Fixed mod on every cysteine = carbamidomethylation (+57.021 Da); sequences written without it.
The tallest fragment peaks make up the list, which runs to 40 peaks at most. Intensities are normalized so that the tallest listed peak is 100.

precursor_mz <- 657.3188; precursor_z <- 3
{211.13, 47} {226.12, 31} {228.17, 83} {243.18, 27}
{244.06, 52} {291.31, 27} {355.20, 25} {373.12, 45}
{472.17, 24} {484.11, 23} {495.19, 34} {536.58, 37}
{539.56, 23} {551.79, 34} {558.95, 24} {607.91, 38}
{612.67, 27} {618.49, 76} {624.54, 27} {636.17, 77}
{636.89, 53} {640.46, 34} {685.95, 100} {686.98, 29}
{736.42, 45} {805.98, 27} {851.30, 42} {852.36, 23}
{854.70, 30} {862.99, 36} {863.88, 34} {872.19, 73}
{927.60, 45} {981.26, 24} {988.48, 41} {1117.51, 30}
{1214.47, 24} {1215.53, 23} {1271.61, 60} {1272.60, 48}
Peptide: VQNEEVGPEHDSQETK[Label:13C(6)15N(2)]K[Label:13C(6)15N(2)]
Match probability: 0.99
PTMs: a heavy SILAC label on K16 and a heavy SILAC label on K17
Theoretical neutral mass: 1968.9360 Da
Precursor mass error: -0.7 ppm
Explained intensity: 54%
Species: Homo sapiens
Residues whose order the peaks leave open: N3-E5, S12-T15
Ions assigned: y12++ 685.95, b2+ 228.17, y11++ 636.17, y15++ 872.19, y11+ 1271.61, y11+ isotope 1272.60, b2-NH3+ 211.13, y6+ 736.42, y7+ 851.30, y8+ 988.48, y10++ 607.91, y8++ 495.19, y9+ 1117.51, y16+++ 624.54, y2+ 291.31, y14-H2O++ 805.98, y10+ 1214.47, y10+ isotope 1215.53, y7+ isotope 852.36

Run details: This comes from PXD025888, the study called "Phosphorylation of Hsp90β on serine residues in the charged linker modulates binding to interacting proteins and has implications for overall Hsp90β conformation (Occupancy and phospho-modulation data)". The biological source of the sample is Homo sapiens. Which instrument? Orbitrap Fusion. Low-resolution MS/MS; allow 0.5 m/z on fragment masses.